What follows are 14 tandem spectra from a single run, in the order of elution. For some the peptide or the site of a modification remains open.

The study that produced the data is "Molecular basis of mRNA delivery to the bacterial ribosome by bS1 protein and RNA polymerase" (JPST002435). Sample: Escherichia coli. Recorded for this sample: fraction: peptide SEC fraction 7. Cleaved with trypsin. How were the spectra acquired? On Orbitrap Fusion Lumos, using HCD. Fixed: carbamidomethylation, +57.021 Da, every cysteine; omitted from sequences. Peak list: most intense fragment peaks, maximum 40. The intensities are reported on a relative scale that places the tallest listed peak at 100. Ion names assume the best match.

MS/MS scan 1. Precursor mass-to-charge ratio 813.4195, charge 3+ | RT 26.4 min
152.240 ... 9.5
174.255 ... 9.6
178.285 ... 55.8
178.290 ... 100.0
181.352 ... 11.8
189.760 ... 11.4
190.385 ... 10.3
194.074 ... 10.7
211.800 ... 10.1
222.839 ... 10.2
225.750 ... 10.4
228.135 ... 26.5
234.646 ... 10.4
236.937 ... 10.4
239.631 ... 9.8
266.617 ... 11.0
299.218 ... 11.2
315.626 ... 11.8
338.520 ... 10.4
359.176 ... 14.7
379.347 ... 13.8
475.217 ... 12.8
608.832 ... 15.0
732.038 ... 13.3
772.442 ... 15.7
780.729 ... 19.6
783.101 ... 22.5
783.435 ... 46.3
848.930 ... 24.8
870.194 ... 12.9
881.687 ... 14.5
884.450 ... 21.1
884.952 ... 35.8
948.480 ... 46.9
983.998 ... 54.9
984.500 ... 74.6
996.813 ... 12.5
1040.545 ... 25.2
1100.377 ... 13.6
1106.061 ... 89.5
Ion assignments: y12^2+ at 608.83 | y16^2+ at 848.93 | y17^2+ at 884.45 | y18^2+ at 948.48 | y19^2+ at 984.00 | y20^2+ at 1040.55 | y21^2+ at 1106.06 | b2 at 228.14 | b3 at 359.18 | y17^2+ isotope at 884.95 | y19^2+ isotope at 984.50
Rank 1: VQMLAQAAE(me)EHPLHGGTGIAHTR
P(correct): 0.20
Other contenders: VQMLAQAAEE(me)HPLHGGTGIAHTR - 0.20
The doubt is over which residue is modified.

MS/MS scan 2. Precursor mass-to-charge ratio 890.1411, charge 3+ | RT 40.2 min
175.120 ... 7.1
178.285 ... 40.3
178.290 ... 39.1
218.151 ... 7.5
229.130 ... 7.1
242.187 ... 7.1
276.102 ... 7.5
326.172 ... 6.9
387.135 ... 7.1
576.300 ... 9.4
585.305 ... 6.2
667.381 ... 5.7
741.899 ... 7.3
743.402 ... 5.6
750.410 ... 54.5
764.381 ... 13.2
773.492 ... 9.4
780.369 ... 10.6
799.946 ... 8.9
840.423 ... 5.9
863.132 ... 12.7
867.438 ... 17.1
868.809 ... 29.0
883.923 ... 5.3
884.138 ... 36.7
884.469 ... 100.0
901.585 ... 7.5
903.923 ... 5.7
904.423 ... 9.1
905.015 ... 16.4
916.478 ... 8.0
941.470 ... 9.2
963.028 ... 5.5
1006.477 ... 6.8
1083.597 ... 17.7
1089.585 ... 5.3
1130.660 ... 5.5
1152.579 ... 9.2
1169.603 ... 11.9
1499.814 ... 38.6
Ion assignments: y1 at 175.12 | y7 at 773.49 | y8 at 901.59 | y10 at 1130.66 | y13 at 1499.81 | y13^2+ at 750.41 | y14^2+ at 799.95 | y16^2+ at 905.02 | y20^2+ at 1083.60 | b2 at 276.10 | b11 at 1169.60 | b11^2+ at 585.31 | y13-NH3^2+ at 741.90 | b3-NH3 at 387.14 | b11-NH3 at 1152.58 | b11-H2O^2+ at 576.30 | parent-CH4SO^3+ at 868.81 | parent-H2O^3+ at 884.14 | parent-NH3^3+ at 884.47 | int(DPL) at 326.17
Rank 1: QM(ox)QVGGKDPLVPE(me)ENDKTTVIALR
P(correct): 0.20
Other contenders: QM(ox)QVGGKDPLVPEE(me)NDKTTVIALR - 0.20
The doubt is over which residue is modified.

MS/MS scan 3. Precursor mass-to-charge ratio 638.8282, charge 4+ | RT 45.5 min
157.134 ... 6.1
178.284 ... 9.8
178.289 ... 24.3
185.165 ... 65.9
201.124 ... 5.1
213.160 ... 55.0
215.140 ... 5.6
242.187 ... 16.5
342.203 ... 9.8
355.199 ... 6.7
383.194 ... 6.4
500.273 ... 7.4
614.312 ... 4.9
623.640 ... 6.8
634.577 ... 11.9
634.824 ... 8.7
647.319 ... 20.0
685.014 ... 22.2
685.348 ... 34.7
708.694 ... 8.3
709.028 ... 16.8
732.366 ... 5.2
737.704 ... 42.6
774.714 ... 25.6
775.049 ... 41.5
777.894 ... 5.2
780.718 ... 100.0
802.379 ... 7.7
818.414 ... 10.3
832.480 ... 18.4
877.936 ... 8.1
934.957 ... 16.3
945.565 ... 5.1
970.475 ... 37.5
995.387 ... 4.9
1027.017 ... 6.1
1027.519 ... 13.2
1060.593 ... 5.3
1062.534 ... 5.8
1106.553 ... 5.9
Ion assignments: no ion series assigned
Rank 1: no peptide assigned

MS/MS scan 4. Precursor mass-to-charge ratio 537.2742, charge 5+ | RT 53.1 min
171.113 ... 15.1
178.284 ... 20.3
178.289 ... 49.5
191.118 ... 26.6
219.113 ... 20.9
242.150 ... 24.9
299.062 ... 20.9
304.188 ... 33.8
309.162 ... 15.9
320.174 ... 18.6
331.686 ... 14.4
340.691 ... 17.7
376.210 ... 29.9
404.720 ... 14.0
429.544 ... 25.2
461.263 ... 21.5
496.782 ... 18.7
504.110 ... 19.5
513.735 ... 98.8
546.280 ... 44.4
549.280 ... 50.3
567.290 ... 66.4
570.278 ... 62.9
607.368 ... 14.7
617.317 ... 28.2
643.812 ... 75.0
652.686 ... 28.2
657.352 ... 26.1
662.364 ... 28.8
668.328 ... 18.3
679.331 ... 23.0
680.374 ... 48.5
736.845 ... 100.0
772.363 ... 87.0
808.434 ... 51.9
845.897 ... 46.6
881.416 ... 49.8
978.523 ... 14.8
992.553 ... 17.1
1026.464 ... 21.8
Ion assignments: y9 at 1026.46 | y9^2+ at 513.74 | y10^2+ at 570.28 | y11^2+ at 643.81 | y11^3+ at 429.54 | y12^2+ at 679.33 | y13^2+ at 736.85 | y14^2+ at 772.36 | y15^2+ at 845.90 | y16^2+ at 881.42 | y19^3+ at 668.33 | b6 at 567.29 | b7 at 680.37 | b7^2+ at 340.69 | b8^2+ at 376.21 | b9 at 808.43 | b9^2+ at 404.72 | b10^2+ at 461.26 | b11 at 992.55 | b11^2+ at 496.78 | b6-H2O at 549.28 | b7-H2O at 662.36 | b7-H2O^2+ at 331.69 | int(GI) at 171.11 | int(AF-CO) at 191.12 | int(AF) at 219.11 | int(IAG) at 242.15
Rank 1: VHSAATIAGIAFAN(deam)AFLGVCHSMAHK
P(correct): 0.90
Other contenders: n/a
Elemental formula: C119H184N34O33S2

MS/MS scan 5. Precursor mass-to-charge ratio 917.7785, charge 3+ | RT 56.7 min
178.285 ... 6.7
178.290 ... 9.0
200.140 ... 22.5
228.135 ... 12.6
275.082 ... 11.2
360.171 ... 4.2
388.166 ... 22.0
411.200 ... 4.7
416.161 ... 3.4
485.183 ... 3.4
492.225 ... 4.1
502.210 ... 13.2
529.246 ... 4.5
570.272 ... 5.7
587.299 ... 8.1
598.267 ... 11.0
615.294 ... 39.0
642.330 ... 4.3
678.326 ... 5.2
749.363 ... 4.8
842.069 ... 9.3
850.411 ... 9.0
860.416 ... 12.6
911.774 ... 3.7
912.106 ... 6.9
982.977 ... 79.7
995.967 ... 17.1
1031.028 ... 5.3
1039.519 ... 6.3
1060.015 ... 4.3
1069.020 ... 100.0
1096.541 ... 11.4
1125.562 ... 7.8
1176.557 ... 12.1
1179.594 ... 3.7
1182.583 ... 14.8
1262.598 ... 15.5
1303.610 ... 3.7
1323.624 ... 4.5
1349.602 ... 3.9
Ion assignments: y4 at 492.23 | y6 at 678.33 | y7 at 749.36 | y8 at 850.41 | y2-H2O at 200.14 | y3-H2O at 360.17 | y24-H2O^2+ at 1323.62 | parent-H2O^3+ at 911.77 | parent-NH3^3+ at 912.11
Rank 1: SRNLCNIPCSALLSSDITASVNCAK
P(correct): 0.60
Other contenders: n/a

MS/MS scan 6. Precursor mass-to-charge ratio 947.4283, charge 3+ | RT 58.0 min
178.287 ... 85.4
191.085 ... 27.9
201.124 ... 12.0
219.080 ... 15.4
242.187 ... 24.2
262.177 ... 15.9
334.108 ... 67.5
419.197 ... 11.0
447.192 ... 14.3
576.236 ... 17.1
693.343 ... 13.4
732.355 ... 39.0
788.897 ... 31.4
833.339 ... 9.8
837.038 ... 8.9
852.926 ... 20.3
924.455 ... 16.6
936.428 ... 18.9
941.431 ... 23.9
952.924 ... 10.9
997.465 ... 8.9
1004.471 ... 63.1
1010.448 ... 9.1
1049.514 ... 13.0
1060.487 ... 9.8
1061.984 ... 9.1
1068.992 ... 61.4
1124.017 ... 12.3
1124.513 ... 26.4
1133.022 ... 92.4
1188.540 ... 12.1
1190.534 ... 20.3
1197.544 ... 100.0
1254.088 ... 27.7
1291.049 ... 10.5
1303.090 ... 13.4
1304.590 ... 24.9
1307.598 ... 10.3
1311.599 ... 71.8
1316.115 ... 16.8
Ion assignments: y6 at 693.34 | y8 at 936.43 | y9 at 1049.51 | y11 at 1307.60 | y12^2+ at 732.36 | y13^2+ at 788.90 | y14^2+ at 852.93 | y15^2+ at 924.46 | y16^2+ at 1004.47 | y17^2+ at 1068.99 | y18^2+ at 1133.02 | y19^2+ at 1197.54 | y20^2+ at 1254.09 | y21^2+ at 1311.60 | b2 at 219.08 | b3 at 334.11 | b4 at 447.19 | b5 at 576.24 | b7 at 833.34 | b15^2+ at 952.92 | y17-NH3^2+ at 1060.49 | y18-H2O^2+ at 1124.02 | y18-NH3^2+ at 1124.51 | y19-H2O^2+ at 1188.54 | y21-NH3^2+ at 1303.09 | a2 at 191.09 | a4 at 419.20 | parent-H2O^3+ at 941.43
Rank 1: SMDLEQECE(me)QLREELNETNSE(me)TK
P(correct): 0.55
Other contenders: SMDLEQECE(me)QLREELNETNSETK(me) - 0.30
The doubt is over which residue is modified.

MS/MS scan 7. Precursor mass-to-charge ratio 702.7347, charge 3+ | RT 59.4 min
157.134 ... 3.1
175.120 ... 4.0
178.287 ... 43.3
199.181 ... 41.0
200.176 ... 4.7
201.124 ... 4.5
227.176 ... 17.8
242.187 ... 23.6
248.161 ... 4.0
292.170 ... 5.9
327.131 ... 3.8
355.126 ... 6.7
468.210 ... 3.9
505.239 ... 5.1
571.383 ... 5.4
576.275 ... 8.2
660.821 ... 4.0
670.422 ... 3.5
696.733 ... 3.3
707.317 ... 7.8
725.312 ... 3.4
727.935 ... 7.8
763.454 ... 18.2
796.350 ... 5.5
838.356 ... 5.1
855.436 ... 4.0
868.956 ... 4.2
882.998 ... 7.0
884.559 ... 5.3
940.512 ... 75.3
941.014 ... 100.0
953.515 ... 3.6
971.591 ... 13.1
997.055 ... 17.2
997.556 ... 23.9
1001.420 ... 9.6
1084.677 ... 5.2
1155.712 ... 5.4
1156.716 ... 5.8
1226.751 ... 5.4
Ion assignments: y2 at 248.16 | y5 at 571.38 | y8 at 884.56 | y9 at 971.59 | y10 at 1084.68 | y11 at 1155.71 | y12 at 1226.75 | y13^2+ at 670.42 | y14^2+ at 727.94 | y15^2+ at 763.45 | y18^2+ at 883.00 | y19^2+ at 940.51 | y20^2+ at 997.06 | b2 at 227.18 | a2 at 199.18 | parent-H2O^3+ at 696.73 | int(IS) at 201.12 | int(DN(-nh3)AA) at 355.13 | y19^2+ isotope at 941.01 | y20^2+ isotope at 997.56 | y11 isotope at 1156.72
Rank 1: LLDN(-nh3)AAADLAAISGQKPLITK
P(correct): 0.70
Other contenders: n/a

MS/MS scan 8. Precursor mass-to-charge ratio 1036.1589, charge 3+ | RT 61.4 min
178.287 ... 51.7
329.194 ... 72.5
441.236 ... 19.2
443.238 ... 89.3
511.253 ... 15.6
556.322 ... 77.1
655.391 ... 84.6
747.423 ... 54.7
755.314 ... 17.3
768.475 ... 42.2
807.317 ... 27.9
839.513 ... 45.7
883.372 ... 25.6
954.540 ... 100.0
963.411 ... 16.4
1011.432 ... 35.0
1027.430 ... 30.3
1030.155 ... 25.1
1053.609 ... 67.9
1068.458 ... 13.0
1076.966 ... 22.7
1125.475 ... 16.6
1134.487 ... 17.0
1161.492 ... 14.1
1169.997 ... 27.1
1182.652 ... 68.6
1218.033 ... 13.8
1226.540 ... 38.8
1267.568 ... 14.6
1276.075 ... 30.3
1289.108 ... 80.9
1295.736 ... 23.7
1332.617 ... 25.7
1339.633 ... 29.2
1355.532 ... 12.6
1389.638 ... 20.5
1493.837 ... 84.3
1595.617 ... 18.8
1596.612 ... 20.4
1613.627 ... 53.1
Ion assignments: y3 at 329.19 | y4 at 443.24 | y5 at 556.32 | y6 at 655.39 | y7 at 768.48 | y8 at 839.51 | y9 at 954.54 | y10 at 1053.61 | y11 at 1182.65 | y12 at 1295.74 | y14 at 1493.84 | y14^2+ at 747.42 | b6 at 755.31 | b7 at 883.37 | b8 at 1011.43 | b9 at 1125.48 | b11 at 1355.53 | b14 at 1613.63 | b14^2+ at 807.32 | b18^2+ at 1027.43 | b19^2+ at 1076.97 | b20^2+ at 1134.49 | b21^2+ at 1170.00 | b22^2+ at 1226.54 | b23^2+ at 1276.08 | b24^2+ at 1332.62 | b25^2+ at 1389.64 | y25-H2O^2+ at 1339.63 | b14-H2O at 1595.62 | b14-NH3 at 1596.61 | b19-NH3^2+ at 1068.46 | b21-NH3^2+ at 1161.49 | b22-NH3^2+ at 1218.03 | b23-NH3^2+ at 1267.57 | parent-H2O^3+ at 1030.16 | int(PTLE) at 441.24
Rank 1: SHWSEQQQNN(deam)DNGSPTLEVDALVLNPGR
P(correct): 0.55
Other contenders: SHWSEQQQNNDN(deam)GSPTLEVDALVLNPGR - 0.40
The doubt is over which residue is modified.

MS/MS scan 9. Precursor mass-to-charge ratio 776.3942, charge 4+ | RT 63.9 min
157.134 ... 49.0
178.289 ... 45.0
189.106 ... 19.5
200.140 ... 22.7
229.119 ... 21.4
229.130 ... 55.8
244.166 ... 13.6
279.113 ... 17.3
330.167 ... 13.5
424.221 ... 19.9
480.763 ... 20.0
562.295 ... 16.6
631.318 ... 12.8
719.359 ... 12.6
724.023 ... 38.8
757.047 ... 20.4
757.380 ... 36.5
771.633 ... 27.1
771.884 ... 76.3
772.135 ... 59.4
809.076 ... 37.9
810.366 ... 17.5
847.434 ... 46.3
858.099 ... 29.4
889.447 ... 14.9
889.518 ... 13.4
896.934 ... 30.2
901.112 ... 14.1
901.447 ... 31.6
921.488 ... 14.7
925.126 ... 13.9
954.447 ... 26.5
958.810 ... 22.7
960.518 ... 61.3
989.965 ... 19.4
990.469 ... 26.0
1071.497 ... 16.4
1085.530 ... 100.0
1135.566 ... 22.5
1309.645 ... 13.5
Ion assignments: y19^2+ at 1085.53 | y19^3+ at 724.02 | y20^3+ at 757.05 | y22^3+ at 809.08 | y23^3+ at 858.10 | y24^3+ at 901.11 | b2 at 229.12 | b3 at 330.17 | parent-H2O^4+ at 771.63 | parent-NH3^4+ at 771.88 | y20^3+ isotope at 757.38 | parent-NH3^4+ isotope at 772.14 | y24^3+ isotope at 901.45
Rank 1: LDTAEFGVVPGVTDKGYYTNSFHLDVEK isolated at M+1
P(correct): 0.35
Other contenders: n/a

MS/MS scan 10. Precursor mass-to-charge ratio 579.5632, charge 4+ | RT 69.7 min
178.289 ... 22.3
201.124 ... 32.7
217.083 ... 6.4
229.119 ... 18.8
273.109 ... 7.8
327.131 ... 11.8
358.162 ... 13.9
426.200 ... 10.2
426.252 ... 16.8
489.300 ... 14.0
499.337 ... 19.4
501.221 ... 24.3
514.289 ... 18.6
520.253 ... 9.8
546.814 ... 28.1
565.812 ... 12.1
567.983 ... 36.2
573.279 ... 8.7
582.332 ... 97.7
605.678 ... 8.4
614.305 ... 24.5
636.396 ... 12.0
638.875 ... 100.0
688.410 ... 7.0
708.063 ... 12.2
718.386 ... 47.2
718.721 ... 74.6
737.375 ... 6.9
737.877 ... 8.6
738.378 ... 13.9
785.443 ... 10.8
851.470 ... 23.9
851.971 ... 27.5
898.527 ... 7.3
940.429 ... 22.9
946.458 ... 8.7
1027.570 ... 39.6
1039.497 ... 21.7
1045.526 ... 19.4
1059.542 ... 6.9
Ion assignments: y4 at 499.34 | y5 at 636.40 | y8^2+ at 489.30 | y9^2+ at 546.81 | y10^2+ at 582.33 | y11^2+ at 638.88 | y11^3+ at 426.25 | y12^2+ at 688.41 | y15^2+ at 851.47 | y15^3+ at 567.98 | y16^3+ at 605.68 | b2 at 229.12 | b3 at 358.16 | b4 at 501.22 | b5 at 614.31 | b8 at 940.43 | b9 at 1039.50 | a2 at 201.12 | int(EE(me)) at 273.11 | int(PDN) at 327.13 | int(PDNV) at 426.20 | y15^2+ isotope at 851.97
Rank 1: DLEE(me)IPDNVIADLDIHPVKR
P(correct): 0.85
Other contenders: DLE(me)EIPDNVIADLDIHPVKR - 0.05
The doubt is over which residue is modified.
Elemental formula: C102H167N27O34

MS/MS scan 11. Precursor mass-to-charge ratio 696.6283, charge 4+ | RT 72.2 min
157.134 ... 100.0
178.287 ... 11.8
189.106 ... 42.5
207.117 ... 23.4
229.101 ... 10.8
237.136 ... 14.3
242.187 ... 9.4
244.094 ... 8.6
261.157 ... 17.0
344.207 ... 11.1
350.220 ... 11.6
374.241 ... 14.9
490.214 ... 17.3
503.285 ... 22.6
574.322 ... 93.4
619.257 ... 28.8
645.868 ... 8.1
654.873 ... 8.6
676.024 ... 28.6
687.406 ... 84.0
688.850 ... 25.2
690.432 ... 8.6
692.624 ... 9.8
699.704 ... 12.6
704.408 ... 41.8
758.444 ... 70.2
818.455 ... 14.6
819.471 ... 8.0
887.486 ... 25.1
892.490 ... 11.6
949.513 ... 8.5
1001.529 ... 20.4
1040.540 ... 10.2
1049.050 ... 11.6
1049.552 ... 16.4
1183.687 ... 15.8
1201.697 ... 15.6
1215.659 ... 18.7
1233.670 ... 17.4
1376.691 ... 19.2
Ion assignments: y2 at 261.16 | y3 at 374.24 | y4 at 503.29 | y5 at 574.32 | y6 at 687.41 | y6^2+ at 344.21 | y7 at 758.44 | y8 at 887.49 | y9 at 1001.53 | y12 at 1376.69 | y12^2+ at 688.85 | b6-NH3 at 704.41 | b7-NH3 at 818.46 | int(PM) at 229.10 | int(NE) at 244.09 | int(PMFN) at 490.21 | int(PMFNE) at 619.26
Rank 1: NKVH(ox)IINLEKTVPMFNEALAELNK isolated at M+2
P(correct): 0.45
Other contenders: N(deam)KVHIINLEKTVPM(ox)FNEALAELNK isolated at M+1 - 0.30; NKVHIIN(deam)LEKTVPM(ox)FNEALAELNK isolated at M+1 - 0.15

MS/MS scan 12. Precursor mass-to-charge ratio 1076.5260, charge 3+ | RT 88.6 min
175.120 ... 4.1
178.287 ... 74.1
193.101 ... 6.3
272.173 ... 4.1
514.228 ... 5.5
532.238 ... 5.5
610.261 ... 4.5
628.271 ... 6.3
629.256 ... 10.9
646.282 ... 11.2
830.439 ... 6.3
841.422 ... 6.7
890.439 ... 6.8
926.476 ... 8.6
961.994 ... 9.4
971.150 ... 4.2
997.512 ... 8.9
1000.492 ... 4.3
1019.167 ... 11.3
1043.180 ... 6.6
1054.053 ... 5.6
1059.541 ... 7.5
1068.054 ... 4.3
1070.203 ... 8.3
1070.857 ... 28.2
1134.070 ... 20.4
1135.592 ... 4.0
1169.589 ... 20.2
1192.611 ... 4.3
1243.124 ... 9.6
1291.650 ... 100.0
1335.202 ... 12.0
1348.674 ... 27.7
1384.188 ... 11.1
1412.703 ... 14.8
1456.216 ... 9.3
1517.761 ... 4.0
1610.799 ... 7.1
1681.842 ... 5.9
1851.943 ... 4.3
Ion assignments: y9 at 830.44 | y12 at 1135.59 | y13 at 1192.61 | y16 at 1610.80 | y17 at 1681.84 | y17^2+ at 841.42 | y19 at 1851.94 | y19^2+ at 926.48 | y20^2+ at 961.99 | y21^2+ at 997.51 | y22^2+ at 1054.05 | y23^2+ at 1134.07 | y24^2+ at 1169.59 | y25^2+ at 1243.12 | y26^2+ at 1291.65 | y27^2+ at 1348.67 | y28^2+ at 1384.19 | y29^2+ at 1412.70 | y30^2+ at 1456.22 | y32^3+ at 1019.17 | b7 at 532.24 | b8 at 646.28 | b7-H2O at 514.23 | b8-H2O at 628.27 | b8-NH3 at 629.26 | parent-NH3^3+ at 1070.86
Rank 1: TAGSSGANPFACIAAGIASLW(diox)GPAHGGANEAALK
P(correct): 0.85
Other contenders: n/a
Elemental formula: C139H215N41O46S

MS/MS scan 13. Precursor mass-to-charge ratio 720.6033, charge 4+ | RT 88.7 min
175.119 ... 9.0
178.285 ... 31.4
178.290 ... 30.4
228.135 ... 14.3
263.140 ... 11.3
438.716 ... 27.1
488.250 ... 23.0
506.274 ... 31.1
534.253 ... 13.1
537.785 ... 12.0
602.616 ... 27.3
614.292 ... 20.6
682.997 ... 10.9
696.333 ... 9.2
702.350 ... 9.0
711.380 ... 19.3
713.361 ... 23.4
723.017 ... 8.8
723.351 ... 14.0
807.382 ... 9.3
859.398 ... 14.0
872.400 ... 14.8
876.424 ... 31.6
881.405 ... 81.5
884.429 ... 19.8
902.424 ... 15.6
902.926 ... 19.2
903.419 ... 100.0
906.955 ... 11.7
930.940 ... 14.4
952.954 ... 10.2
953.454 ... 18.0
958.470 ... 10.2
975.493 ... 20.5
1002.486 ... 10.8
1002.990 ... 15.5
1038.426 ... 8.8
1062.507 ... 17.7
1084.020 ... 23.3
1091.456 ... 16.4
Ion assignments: y1 at 175.12 | y4 at 506.27 | y8 at 1091.46 | y16^2+ at 903.42 | y17^2+ at 952.95 | y18^2+ at 1002.49 | y19^2+ at 1084.02 | b2 at 228.14 | b6 at 614.29 | b7 at 713.36 | b8 at 876.42 | b9 at 975.49 | b7-NH3 at 696.33 | b8-NH3 at 859.40 | b9-NH3 at 958.47 | int(VY) at 263.14 | y17^2+ isotope at 953.45 | y18^2+ isotope at 1002.99
Rank 1: VQNTNGVYVVPAFTGLGAPYWDPYAR, carrying an aluminium ion in place of three protons (+23.958 Da) at an undetermined site
P(correct): 0.40
Other contenders: n/a

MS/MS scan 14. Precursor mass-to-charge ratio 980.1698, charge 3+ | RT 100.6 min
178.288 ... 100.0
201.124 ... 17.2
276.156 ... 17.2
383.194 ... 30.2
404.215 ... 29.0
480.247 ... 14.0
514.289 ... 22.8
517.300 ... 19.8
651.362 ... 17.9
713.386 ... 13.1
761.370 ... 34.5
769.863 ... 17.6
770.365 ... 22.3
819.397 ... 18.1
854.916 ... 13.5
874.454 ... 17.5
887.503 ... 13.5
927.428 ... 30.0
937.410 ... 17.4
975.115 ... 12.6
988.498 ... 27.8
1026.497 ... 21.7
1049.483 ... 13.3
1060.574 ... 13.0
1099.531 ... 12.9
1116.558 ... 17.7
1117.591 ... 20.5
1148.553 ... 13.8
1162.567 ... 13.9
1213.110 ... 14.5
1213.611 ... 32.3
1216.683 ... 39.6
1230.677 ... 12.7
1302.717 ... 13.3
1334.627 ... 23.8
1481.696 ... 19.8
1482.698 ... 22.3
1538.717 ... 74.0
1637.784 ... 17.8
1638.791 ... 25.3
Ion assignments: y2 at 276.16 | y3 at 404.22 | y4 at 517.30 | y6 at 761.37 | y7 at 874.45 | y8 at 988.50 | y9 at 1116.56 | y10 at 1334.63 | y11 at 1481.70 | y12 at 1538.72 | y12^2+ at 769.86 | y13 at 1637.78 | y13^2+ at 819.40 | y14^2+ at 854.92 | y22^2+ at 1213.11 | b5 at 514.29 | b8 at 713.39 | b11 at 1060.57 | b12 at 1117.59 | b13 at 1230.68 | y9-NH3 at 1099.53 | b4-H2O at 383.19 | a2 at 201.12 | y12^2+ isotope at 770.37 | y22^2+ isotope at 1213.61 | y11 isotope at 1482.70 | y13 isotope at 1638.79
Rank 1: EVTALGAAYLAGLAVGFW(diox)QNLDELQEK
P(correct): 0.90
Other contenders: n/a
Elemental formula: C133H204N32O43